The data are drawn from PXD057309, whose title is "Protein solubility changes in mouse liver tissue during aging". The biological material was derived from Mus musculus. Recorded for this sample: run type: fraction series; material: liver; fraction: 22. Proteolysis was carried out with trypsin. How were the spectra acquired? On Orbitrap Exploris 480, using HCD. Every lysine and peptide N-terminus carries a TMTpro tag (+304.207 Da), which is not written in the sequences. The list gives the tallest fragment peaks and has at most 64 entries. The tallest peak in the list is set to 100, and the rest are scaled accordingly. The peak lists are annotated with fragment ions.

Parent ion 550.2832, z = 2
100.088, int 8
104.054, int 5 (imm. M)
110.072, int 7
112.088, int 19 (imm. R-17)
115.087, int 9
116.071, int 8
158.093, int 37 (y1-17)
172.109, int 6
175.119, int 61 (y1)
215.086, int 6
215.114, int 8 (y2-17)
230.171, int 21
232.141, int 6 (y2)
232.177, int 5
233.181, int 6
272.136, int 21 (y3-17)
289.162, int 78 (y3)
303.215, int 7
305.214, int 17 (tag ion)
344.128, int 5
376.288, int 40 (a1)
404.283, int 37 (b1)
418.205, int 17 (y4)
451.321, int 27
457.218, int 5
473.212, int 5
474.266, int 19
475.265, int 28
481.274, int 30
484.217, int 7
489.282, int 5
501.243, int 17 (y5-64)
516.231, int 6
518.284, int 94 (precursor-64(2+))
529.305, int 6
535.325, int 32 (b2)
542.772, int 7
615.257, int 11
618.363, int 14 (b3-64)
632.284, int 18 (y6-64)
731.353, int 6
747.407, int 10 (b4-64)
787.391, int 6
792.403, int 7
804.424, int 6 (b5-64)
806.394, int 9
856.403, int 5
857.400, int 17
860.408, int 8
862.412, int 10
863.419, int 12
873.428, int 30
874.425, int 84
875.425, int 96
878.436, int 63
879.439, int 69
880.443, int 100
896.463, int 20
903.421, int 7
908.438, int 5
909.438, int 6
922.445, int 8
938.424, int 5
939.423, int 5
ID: VMM(ox)EGGR
Probability correct: 95%
Mods: oxidation on M3
Chemical formula: C38[13C]7H79N11[15N]2O14S2
Mass error: +2.9 ppm
Explained intensity: 40%
Backbone bonds with an ion: 6 of 6
Protein match: Polyadenylate-binding protein 1 (Pabpc1, P29341)
Protein's organism: Mus musculus
Measured neutral mass: 1098.552 Da
Order not shown by the fragments: none